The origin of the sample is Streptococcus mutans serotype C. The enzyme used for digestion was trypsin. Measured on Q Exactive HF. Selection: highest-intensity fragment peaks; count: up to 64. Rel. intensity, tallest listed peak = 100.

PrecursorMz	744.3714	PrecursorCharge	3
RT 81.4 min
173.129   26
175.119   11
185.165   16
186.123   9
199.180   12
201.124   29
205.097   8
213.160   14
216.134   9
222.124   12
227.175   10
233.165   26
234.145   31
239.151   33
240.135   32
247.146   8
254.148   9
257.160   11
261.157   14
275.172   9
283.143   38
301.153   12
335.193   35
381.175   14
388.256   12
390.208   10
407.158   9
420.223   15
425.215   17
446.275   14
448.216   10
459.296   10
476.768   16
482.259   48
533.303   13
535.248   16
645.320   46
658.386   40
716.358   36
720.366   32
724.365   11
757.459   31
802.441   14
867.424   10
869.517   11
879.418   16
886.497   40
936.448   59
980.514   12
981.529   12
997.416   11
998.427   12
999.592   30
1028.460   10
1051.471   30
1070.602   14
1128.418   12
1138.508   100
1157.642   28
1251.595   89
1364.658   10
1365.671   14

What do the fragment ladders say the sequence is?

The precursor's neutral mass is 2230.092 Da, given m/z 744.3714 and charge 3+.

y series from the C-terminal end, starting value H2O + H+ (19.018):
y2 234.145: +215.127 = a gap, perhaps K + S
y3 335.193: +101.048 = T
y4 482.259: +147.066 = F
y5 645.320: +163.061 = Y
y6 716.358: +71.038 = A
y7 879.418: +163.060 = Y
y8 936.448: +57.030 = G
y9 1051.471: +115.023 = D
y10 1138.508: +87.037 = S
y11 1251.595: +113.087 = L/I
From the last y ion to the whole peptide (MH+): 979.50 = an unresolved gap

b-ion series, N-terminus onward, starting at 1.007 (a proton):
b2 257.160: +256.153 = a gap, perhaps K + Q
b3 420.223: +163.063 = Y
b4 535.248: +115.025 = maybe D
b6 720.366: +185.118 = a gap, perhaps G + K
b7 867.424: +147.058 = F
b8 980.514: +113.090 = L/I

From these steps alone: [256.153 Da]Y[115.025 Da][185.118 Da]FLLSDGYAYFT[215.127 Da]. Leu and Ile weigh the same, so both are written L.

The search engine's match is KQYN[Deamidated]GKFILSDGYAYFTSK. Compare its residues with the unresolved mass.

KQ weighs 256.154, for the gap of 256.153.
N[Deamidated] weighs 115.027, for the gap of 115.025.
GK weighs 185.116, for the gap of 185.118.
SK weighs 215.127, for the gap of 215.127.
Calculated mass 2230.095 Da; observed 2230.092 Da.

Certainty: 90%
Labelled peaks:
y10: 1138.508
y11: 1251.595
y8: 936.448
y4: 482.259
y5: 645.320
y6: 716.358
y3: 335.193
b2-18: 239.151
b6: 720.366
b2-17: 240.135
y2: 234.145
y9: 1051.471
internal LS: 201.124
internal FI-28: 233.165
internal LS-28: 173.129
b7-18^2+: 425.215
b4: 535.248
y7: 879.418
b3: 420.223
internal GKFI: 446.275
y12 isotope: 1365.671
internal FI: 261.157
b8: 980.514
internal IL-28: 199.180
b2: 257.160
y12: 1364.658
b7: 867.424
internal N[Deamidated]GKF: 448.216
internal IL: 227.175
internal QYN[Deamidated]: 407.158
y2-18: 216.134
internal GK: 186.123